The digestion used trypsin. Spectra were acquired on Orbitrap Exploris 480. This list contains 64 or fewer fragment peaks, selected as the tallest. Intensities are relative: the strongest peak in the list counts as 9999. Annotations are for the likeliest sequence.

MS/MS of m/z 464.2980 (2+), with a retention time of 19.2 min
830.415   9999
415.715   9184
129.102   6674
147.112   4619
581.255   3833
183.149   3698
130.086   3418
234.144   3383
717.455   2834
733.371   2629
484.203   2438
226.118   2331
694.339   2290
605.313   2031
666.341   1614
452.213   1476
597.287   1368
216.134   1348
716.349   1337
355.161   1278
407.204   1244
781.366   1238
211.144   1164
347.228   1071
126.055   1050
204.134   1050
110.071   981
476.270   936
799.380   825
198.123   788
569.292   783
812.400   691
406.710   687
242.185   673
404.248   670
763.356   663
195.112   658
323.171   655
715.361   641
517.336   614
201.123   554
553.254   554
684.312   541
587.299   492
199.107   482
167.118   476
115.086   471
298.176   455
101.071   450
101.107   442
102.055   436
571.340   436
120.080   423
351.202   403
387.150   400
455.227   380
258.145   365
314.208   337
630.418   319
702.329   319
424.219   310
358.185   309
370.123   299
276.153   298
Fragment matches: K immonium = 101.11; E immonium = 102.06; y1-18 = 129.10; y1-17 = 130.09; y1 = 147.11; a2 = 183.15; b2 = 211.14; y2-18 = 258.15; y2 = 276.15; b3 = 298.18; y3 = 404.25; y4 = 517.34; y5 = 630.42; y6 = 717.46
Candidate sequences:
* PLSILKEK - confident, 99%
PTMs: none
Calculated mass: 926.5801 Da
Mass error: +1.5 ppm
Explained intensity: 27%
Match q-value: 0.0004
Cleavage: one end was not made by the enzyme